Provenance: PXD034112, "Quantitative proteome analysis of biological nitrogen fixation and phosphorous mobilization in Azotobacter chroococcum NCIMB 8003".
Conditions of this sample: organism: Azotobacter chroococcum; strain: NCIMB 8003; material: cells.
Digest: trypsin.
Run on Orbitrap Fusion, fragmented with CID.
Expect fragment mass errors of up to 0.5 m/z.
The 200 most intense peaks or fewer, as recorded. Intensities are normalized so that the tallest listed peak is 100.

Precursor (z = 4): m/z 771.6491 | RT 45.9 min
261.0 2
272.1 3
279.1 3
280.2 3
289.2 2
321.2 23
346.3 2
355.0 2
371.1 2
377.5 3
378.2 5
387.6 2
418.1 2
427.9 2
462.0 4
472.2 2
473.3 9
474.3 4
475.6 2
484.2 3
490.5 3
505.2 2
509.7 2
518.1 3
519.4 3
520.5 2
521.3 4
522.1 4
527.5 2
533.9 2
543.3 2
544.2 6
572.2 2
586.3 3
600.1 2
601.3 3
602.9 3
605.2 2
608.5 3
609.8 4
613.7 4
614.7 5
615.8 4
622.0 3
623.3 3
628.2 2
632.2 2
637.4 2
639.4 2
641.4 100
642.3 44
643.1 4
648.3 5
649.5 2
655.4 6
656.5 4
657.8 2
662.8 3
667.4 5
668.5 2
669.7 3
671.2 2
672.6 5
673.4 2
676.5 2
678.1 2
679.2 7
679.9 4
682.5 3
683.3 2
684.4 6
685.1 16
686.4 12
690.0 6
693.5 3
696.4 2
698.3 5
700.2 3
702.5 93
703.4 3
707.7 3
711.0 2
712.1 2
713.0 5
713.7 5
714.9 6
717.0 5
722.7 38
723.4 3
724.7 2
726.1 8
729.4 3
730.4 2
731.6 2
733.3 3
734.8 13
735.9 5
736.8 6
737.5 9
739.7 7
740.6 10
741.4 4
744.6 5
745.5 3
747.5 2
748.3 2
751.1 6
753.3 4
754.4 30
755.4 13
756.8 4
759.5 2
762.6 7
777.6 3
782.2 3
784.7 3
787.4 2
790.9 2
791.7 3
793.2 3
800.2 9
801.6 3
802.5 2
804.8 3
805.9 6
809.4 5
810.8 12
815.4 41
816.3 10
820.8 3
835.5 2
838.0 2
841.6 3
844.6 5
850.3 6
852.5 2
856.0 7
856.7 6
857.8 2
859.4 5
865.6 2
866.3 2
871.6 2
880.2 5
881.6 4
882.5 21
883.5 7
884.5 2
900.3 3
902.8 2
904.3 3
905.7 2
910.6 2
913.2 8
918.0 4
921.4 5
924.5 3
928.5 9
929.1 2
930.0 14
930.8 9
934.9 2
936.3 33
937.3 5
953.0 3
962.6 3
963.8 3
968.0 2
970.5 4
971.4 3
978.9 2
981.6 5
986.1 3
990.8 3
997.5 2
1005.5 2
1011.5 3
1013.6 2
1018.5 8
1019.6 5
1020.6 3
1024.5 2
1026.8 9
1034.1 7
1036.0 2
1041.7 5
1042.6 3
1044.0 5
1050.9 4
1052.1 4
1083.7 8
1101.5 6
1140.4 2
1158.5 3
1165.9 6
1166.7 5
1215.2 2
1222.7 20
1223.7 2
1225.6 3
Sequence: YDPAAHPEHPLSASQEQPFVQLPAGSGPR, 90%
Molecular formula: C137H203N39O43
Calculated mass: 3082.4897 Da
Explained intensity: 31%
Bond coverage: 10 of 28
Measured neutral mass: 3082.567 Da
Peak identities:
b2: 279.1
y7(2+): 321.2
y5: 473.3
y7: 641.4
y7 13C: 642.3
b6: 655.4
b20(3+): 734.8
b14(2+) or y8-NH3: 737.5
y8: 754.4
y8 13C: 755.4
y23(3+): 810.8
b22(3+): 815.4
y9: 882.5
y9 13C: 883.5
y18(2+): 928.5
b17(2+): 930.0
y10: 981.6
b9: 1018.5
b9 13C: 1019.6